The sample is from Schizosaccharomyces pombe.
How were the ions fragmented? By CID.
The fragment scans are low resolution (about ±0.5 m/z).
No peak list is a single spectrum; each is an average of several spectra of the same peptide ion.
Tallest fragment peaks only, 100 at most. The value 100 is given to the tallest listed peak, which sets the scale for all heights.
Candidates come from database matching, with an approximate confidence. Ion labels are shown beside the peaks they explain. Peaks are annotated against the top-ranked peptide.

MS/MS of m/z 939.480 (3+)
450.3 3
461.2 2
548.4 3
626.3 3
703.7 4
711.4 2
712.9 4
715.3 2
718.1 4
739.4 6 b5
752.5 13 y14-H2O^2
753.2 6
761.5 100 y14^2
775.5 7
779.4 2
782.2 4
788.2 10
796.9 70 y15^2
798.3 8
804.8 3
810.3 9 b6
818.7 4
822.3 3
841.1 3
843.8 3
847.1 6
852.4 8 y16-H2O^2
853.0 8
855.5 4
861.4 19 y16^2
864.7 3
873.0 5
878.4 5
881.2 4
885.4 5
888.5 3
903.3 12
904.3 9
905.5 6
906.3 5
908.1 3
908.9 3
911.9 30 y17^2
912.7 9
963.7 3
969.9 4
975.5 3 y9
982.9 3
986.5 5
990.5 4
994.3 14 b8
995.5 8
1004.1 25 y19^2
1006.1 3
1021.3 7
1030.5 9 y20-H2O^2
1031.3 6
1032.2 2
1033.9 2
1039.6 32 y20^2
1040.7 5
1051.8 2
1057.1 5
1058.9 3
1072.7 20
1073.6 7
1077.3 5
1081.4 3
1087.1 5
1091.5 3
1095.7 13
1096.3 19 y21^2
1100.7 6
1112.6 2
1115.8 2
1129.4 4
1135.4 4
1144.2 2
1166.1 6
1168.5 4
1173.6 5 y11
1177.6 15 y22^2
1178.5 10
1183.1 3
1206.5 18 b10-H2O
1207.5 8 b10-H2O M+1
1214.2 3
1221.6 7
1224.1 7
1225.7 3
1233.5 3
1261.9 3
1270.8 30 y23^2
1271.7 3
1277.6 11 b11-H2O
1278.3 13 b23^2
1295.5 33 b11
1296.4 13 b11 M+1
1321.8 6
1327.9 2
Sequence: YLWYLALATEAPNHTPAEASEILSR (almost certain, 99%)
Monoisotopic mass: 2815.4181 Da; Source protein: Threonine synthase (thrc, Q42598); Taxon: Schizosaccharomyces pombe